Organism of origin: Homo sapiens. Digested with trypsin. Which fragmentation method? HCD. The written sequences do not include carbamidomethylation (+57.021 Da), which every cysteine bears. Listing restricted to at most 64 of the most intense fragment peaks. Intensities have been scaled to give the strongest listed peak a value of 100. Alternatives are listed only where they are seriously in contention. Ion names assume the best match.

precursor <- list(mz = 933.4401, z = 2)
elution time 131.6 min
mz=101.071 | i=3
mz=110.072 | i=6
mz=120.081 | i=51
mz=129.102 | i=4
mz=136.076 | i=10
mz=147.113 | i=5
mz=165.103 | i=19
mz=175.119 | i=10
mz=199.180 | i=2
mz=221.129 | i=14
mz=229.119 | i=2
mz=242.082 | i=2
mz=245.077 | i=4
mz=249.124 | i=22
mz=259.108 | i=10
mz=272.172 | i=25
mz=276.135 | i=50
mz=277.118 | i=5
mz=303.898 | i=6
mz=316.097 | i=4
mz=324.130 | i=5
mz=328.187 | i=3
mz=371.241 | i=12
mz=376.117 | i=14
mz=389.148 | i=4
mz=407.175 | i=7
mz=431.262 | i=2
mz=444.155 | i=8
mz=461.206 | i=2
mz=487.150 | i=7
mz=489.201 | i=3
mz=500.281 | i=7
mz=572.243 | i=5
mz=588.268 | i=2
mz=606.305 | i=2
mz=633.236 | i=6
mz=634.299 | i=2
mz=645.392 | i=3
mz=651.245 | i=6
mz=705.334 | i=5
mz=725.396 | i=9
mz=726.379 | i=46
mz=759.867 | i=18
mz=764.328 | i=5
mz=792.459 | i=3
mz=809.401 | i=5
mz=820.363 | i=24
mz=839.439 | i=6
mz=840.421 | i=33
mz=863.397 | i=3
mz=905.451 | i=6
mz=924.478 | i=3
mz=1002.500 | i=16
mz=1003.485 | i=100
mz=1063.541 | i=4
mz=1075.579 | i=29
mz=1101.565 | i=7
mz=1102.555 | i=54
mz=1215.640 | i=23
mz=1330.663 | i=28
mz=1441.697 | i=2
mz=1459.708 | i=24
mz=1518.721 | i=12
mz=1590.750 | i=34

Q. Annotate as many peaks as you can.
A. 101.071: imm(Q) | 120.081: imm(F) | 136.076: imm(Y) | 175.119: y1 | 229.119: int. DL | 245.077: int. ED | 259.108: b2-NH3 | 272.172: y2 | 276.135: b2 | 328.187: int. DLV | 371.241: y3 | 376.117: int. MED | 389.148: int. QME | 407.175: b3 | 489.201: int. MEDL | 500.281: y4 | 633.236: b5-H2O | 651.245: b5 | 726.379: y6 | 764.328: b6 | 840.421: y7 | 863.397: b7 | 1003.485: y8 | 1102.555: y9 | 1215.640: y10 | 1330.663: y11 | 1441.697: y12-H2O | 1459.708: y12 | 1590.750: y13

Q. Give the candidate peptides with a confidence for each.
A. {"FQMEDLVYNPEQ(deam)VPR": "very high"}

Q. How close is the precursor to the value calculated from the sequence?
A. Taking 933.4406 as the calculated m/z, the error equals -0.5 ppm.

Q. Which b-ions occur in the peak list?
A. b2, b3, b5, b6 and b7.